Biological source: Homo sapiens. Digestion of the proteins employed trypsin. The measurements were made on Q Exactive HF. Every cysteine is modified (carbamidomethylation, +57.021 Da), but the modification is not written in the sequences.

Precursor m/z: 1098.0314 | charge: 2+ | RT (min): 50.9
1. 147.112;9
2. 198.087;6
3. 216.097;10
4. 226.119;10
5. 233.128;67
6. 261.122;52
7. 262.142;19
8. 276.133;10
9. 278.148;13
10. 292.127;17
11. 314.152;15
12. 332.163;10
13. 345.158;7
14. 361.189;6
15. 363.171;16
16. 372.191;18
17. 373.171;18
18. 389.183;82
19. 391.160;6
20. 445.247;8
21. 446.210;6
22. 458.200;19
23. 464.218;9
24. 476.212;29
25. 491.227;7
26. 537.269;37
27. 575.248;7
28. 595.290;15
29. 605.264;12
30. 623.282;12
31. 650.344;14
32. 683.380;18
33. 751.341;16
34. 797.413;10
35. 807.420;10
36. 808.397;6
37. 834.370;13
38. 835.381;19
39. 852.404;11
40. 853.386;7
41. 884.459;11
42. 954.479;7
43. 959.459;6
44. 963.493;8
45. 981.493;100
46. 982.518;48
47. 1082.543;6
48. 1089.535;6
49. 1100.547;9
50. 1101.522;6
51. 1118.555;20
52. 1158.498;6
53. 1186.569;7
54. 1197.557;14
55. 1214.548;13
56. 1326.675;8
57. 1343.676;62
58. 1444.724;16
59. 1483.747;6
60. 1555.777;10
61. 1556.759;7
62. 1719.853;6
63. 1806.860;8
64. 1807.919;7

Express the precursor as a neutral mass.
(m/z − 1.00728) × 2 = 2194.048 Da.

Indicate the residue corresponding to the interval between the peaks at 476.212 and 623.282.
A gap of 147.070 fits phenylalanine (F), residue mass 147.068.

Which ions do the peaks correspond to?
981.493 y8; 389.183 b3; 233.128 a2; 1343.676 y11; 261.122 b2; 537.269 y4; 476.212 b4; 1118.555 y9; 458.200 b4-H2O; 262.142 y2; 373.171 y3-NH3; 372.191 y3-H2O; 292.127 YQ internal; 751.341 b6; 1444.724 y12; 595.290 a5; 650.344 y5; 1214.548 b10; 834.370 b7-H2O; 623.282 b5; 605.264 b5-H2O; 884.459 y7; 852.404 b7; 797.413 y6; 216.097 QS internal; 1555.777 y13-NH3; 226.119 PQ internal; 276.133 FQ internal; 1100.547 y9-H2O; 147.112 y1; 1806.860 y15; 445.247 PSFL internal; 963.493 y8-H2O; 1186.569 a10; 491.227 QSFQ internal; 198.087 QS-H2O internal; 1101.522 y9-NH3; 1089.535 precursor-NH3(2+); 361.189 a3; 959.459 y16-NH3(2+); 1719.853 y14; 391.160 FQD internal

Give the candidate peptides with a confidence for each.
* PYQSFQTPQHPSFLFQDK (0.99)

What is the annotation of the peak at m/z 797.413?
For m/z 797.413, the assignment is y6: the last 6 residues (FLFQDK), charge 1+.

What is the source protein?
Galectin-3-binding protein (LGALS3BP, Q08380), residues 457 to 474.

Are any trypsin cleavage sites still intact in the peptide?
Missed cleavages: none.

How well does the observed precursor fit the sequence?
0.0 ppm, based on a calculated m/z of 1098.0315.